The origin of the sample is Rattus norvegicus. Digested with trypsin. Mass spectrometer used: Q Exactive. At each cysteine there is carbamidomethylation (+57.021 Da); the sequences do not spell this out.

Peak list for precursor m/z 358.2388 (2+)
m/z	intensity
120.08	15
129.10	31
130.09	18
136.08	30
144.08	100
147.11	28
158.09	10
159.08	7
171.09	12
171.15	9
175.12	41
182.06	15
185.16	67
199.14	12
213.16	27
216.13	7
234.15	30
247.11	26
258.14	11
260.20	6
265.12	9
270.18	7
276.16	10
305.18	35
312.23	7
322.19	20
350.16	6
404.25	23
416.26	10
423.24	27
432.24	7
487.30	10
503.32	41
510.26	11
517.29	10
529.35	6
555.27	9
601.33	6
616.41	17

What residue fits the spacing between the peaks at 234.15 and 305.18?
Spacing 71.03 -> alanine (A), residue mass 71.04.

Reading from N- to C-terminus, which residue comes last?
Lysine [K].

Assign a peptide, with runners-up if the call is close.
VLVVASK (confidence 99%)

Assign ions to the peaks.
y1-18	129.10
y1-17	130.09
y1	147.11
a2	185.16
b2	213.16
y2-18	216.13
y2	234.15
internal VAS	258.14
internal VVA	270.18
y3	305.18
b3	312.23
y4	404.25
y5	503.32
y6	616.41

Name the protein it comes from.
Huntingtin interacting protein 1 (Hip1, A0ABK0LGQ7), residues 848 to 854; number of other genes with the same peptide: 1.

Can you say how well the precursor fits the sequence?
Referenced to the computed m/z of 358.2393, the error is -1.3 ppm.

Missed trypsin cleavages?
It has none.

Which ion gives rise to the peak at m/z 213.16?
That peak, m/z 213.16, is b2: the first 2 residues (VL), charge 1+.